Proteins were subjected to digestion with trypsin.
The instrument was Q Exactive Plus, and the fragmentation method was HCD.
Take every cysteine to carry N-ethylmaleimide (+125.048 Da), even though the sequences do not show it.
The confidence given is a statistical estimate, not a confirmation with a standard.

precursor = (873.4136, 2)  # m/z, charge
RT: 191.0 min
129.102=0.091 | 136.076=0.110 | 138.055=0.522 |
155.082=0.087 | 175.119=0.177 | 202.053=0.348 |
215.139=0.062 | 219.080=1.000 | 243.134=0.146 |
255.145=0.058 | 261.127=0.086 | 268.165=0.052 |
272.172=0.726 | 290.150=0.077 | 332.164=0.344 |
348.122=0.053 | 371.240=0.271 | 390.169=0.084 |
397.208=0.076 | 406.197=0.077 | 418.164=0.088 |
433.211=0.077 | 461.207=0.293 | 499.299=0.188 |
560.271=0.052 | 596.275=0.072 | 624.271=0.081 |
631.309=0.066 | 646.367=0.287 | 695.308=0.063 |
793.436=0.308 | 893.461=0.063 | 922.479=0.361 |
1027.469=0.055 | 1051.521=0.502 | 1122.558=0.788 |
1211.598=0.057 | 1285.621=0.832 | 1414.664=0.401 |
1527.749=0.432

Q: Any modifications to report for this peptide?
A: Yes. To be listed: oxidation on M2.

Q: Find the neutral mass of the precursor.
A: 1744.813 Da, i.e. (m/z − 1.00728) × 2.

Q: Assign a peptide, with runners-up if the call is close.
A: AM[Oxidation]LEYAEEFFQVPR, very strong, 99%

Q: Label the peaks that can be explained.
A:
136.076 → immonium Y
155.082 → b2-CH4SO
175.119 → y1
215.139 → internal-LE-CO
219.080 → b2
243.134 → internal-LE
255.145 → y2-NH3
261.127 → internal-M[Oxidation]L
268.165 → b3-CH4SO
272.172 → y2
332.164 → b3
371.240 → y3
390.169 → internal-M[Oxidation]LE
397.208 → b4-CH4SO
406.197 → internal-LEY
433.211 → a4
461.207 → b4
499.299 → y4
560.271 → b5-CH4SO
596.275 → a5
624.271 → b5
631.309 → b6-CH4SO
646.367 → y5
695.308 → b6
793.436 → y6
922.479 → y7
1051.521 → y8
1122.558 → y9
1285.621 → y10
1414.664 → y11
1527.749 → y12

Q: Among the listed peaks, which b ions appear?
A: b2, b3, b4, b5 and b6.